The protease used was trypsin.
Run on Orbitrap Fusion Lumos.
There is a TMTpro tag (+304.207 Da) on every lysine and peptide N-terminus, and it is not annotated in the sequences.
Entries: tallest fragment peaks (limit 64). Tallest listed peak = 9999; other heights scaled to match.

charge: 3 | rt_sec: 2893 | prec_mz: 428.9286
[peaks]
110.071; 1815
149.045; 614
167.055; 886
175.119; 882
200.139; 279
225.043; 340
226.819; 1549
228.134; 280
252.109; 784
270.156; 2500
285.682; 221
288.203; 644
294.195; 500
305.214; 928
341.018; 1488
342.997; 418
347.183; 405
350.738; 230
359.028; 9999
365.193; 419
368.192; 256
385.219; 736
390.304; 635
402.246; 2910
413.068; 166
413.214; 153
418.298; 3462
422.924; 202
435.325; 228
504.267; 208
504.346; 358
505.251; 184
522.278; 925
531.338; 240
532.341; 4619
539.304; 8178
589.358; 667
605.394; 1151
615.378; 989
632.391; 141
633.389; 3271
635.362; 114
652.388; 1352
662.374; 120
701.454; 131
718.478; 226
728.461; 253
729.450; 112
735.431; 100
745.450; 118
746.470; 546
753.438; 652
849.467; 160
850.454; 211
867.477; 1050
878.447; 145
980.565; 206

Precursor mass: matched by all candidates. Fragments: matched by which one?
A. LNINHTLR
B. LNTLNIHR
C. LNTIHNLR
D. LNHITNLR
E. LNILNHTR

(C)
Matching b and y ions: 6 for A, 10 for B, 12 for C, 7 for D and 5 for E.

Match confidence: 99%
Explained peaks: immonium H at 110.07; y1 at 175.12; internal-NL-CO at 200.14; internal-NL at 228.13; internal-HN at 252.11; y4^2 at 270.16; y2 at 288.20; cleaved tag at 305.21; internal-IHN at 365.19; y3-NH3 at 385.22; a1 at 390.30; y3 at 402.25; b1 at 418.30; parent-H2O^3 at 422.92; a2 at 504.35; y4-NH3 at 522.28; b2 at 532.34; y4 at 539.30; a3 at 605.39; b3-H2O at 615.38; b3 at 633.39; y5-NH3 at 635.36; y5 at 652.39; a4 at 718.48; b4-H2O at 728.46; b4-NH3 at 729.45; y6-H2O at 735.43; b4 at 746.47; y6 at 753.44; y7-H2O at 849.47; y7-NH3 at 850.45; y7 at 867.48